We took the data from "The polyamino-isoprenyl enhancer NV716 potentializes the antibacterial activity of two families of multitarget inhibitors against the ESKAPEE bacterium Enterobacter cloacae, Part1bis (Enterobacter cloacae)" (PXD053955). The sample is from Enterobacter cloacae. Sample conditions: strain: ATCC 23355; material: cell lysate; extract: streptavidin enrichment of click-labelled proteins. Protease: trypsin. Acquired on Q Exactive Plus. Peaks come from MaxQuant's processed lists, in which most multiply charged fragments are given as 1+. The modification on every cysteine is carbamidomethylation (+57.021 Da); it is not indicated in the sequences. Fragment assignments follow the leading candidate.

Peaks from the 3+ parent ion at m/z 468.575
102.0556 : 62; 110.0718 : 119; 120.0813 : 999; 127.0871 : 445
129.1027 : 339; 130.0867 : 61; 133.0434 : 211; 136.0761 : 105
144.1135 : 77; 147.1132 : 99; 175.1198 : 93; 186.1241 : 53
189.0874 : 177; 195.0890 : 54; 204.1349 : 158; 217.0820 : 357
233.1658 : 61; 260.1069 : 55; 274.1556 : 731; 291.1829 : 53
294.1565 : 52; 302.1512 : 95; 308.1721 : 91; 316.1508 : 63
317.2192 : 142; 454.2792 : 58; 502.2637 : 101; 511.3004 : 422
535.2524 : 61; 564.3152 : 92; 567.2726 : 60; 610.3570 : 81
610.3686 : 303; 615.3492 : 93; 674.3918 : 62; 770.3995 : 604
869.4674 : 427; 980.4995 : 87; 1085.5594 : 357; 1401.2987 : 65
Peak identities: {"imm(E)": 102.0556, "imm(H)": 110.0718, "imm(F)": 120.0813, "y1-H2O": 129.1027, "y1-NH3": 130.0867, "imm(C(cam))": 133.0434, "a1": 144.1135, "y1": 147.1132, "y2-H2O": 186.1241, "int(SE-CO)": 189.0874, "int(GH)": 195.0890, "y2": 204.1349, "int(SE)": 217.0820, "int(VC)": 260.1069, "a2": 291.1829, "int(VGH)": 294.1565, "b2-NH3": 302.1512, "int(GHL)": 308.1721, "int(SEV)": 316.1508, "y3": 317.2192, "y4": 454.2792, "y5": 511.3004, "b4": 535.2524, "y6": 610.3686, "y7": 770.3995, "y8": 869.4674, "y9-H2O": 980.4995}
Likeliest peptide: K(+43.01)FSEVCVGHLGK
P(correct): 0.85
Runners-up: none in contention
Theoretical neutral mass: 1402.7027 Da | Cleavages seen: 8 of 11 | Precursor neutral mass: 1402.703 Da | Stretches of unproven order: K1-E4